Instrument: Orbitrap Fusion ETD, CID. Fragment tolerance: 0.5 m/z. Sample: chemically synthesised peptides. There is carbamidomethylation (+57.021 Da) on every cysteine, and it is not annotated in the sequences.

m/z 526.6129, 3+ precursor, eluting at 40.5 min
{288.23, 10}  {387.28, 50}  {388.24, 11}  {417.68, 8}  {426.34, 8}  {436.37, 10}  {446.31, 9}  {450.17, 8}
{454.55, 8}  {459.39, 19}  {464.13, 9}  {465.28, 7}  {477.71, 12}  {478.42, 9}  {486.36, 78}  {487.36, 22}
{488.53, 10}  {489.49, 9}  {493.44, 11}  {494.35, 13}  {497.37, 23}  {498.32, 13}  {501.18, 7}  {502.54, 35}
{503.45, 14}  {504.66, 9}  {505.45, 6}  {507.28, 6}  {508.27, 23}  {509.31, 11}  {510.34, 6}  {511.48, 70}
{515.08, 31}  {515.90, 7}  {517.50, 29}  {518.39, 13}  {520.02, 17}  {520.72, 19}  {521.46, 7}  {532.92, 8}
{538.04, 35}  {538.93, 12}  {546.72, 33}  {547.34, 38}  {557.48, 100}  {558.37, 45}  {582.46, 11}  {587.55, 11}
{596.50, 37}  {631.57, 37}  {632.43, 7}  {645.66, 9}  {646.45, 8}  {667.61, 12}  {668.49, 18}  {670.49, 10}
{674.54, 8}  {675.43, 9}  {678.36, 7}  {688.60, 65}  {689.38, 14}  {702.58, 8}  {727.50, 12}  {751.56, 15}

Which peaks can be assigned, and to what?
y5 = 557.48, y4 = 486.36, b9 2+ = 511.48, y12 2+ = 688.60, y3 = 387.28, y5 13C = 558.37, y11 2+ = 631.57, b11 2+ = 596.50, b10 2+ = 546.72, y4 13C = 487.36, y7 = 727.50, y3 13C = 388.24, y6 = 670.49, y2 = 288.23, b4 = 464.13, b13 2+ = 702.58, b7 2+ = 426.34

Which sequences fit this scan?
  SDNFCRAGLAVVLR [0.99]

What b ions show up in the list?
b4, b7, b9, b10, b11 and b13.

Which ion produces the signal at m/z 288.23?
Assignment for m/z 288.23: y2, i.e. the last 2 residues (LR), charge 1+.

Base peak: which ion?
m/z 557.48: y5, the last 5 residues (AVVLR), charge 1+.

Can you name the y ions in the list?
y2, y3, y4, y5, y6, y7, y11 and y12.